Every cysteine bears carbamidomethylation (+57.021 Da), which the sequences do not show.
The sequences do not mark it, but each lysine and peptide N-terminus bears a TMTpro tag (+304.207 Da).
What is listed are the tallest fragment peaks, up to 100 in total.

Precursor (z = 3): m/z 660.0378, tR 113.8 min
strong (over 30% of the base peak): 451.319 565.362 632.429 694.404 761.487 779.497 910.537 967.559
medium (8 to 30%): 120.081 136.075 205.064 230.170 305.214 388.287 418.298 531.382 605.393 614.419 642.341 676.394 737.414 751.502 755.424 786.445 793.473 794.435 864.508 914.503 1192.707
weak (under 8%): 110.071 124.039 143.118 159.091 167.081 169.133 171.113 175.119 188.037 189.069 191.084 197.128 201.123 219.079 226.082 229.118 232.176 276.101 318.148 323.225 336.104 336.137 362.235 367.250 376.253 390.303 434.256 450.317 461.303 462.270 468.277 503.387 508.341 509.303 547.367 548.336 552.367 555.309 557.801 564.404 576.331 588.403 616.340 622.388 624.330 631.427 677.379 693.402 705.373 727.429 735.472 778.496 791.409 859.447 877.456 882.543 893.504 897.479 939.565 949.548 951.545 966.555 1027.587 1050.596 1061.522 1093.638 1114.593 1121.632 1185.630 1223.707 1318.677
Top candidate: LLTFMGM[Oxidation]AVENK, near certain, 99%
Mods: oxidation on M7; Elemental formula: C76[13C]14H150N16[15N]4O24S2; Calculated monoisotopic mass: 1977.0924 Da; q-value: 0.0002; Taxon: Mus musculus; Measured neutral mass: 1977.092 Da; Residues the ladder does not order: none
Matched peaks:
m/z 120.081: F immonium
m/z 143.118: int AV-CO
m/z 171.113: int AV
m/z 189.069: int MG
m/z 191.084: int M[Oxidation]A-CO
m/z 201.123: int VE-CO
m/z 205.064: int GM[Oxidation]
m/z 219.079: int M[Oxidation]A
m/z 229.118: int VE
m/z 276.101: int GM[Oxidation]A
m/z 305.214: tag ion
m/z 318.148: int M[Oxidation]AV
m/z 336.104: int MGM[Oxidation]
m/z 336.137: int FMG
m/z 390.303: a1
m/z 418.298: b1
m/z 451.319: y1
m/z 503.387: a2
m/z 531.382: b2
m/z 548.336: y2-NH3
m/z 565.362: y2
m/z 614.419: b3-H2O
m/z 632.429: b3
m/z 676.394: y3-H2O
m/z 677.379: y3-NH3
m/z 694.404: y3
m/z 751.502: a4
m/z 761.487: b4-H2O
m/z 779.497: b4
m/z 793.473: y4
m/z 864.508: y5
m/z 882.543: a5
m/z 910.537: b5
m/z 939.565: a6
m/z 949.548: b6-H2O
m/z 967.559: b6
m/z 1050.596: b7-CH4SO
m/z 1114.593: b7
m/z 1121.632: b8-CH4SO
m/z 1185.630: b8

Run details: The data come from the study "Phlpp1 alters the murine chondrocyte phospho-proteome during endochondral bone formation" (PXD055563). The analysed material came from Mus musculus. Protease: trypsin. Spectra were acquired on Orbitrap Fusion Lumos.